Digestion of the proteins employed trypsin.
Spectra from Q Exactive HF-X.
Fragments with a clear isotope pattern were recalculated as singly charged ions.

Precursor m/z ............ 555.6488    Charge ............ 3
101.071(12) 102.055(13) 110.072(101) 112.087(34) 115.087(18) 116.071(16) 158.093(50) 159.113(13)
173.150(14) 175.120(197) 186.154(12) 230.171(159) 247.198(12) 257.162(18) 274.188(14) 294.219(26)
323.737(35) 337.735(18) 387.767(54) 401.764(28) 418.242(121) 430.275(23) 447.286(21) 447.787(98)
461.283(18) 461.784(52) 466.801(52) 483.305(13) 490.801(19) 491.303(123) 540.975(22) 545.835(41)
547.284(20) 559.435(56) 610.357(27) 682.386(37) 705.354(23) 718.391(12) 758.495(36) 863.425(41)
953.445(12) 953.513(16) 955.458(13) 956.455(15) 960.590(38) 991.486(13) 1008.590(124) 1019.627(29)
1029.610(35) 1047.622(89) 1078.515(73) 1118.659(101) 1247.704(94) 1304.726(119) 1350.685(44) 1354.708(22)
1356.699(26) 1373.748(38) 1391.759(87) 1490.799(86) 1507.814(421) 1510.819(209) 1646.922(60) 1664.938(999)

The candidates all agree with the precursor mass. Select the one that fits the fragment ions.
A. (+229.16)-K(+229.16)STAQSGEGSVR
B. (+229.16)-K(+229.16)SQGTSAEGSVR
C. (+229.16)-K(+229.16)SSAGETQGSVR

B, which is (+229.16)-K(+229.16)SQGTSAEGSVR. How many b and y ions does each candidate match? 13 for A, 18 for B and 11 for C.

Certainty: confident
Identified fragments: y1 = 175.120; y2 = 274.188; y4 = 418.242; y5 = 547.284; y7 = 705.354; y9 = 863.425; y10 = 991.486; y11 = 1078.515; b1++ = 294.219; b2++ = 337.735; b3++ = 401.764; b4++ = 430.275; b5 = 960.590; b6 = 1047.622; b7 = 1118.659; b8 = 1247.704; b9 = 1304.726; b10 = 1391.759; y1-NH3 = 158.093; y2-NH3 = 257.162; b6-H2O = 1029.610; b10-H2O = 1373.748; a1 = 559.435; a6 = 1019.627; parent = 1664.938; immonium Q = 101.071; immonium E = 102.055; immonium R-NH3 = 112.087; whole tag = 230.171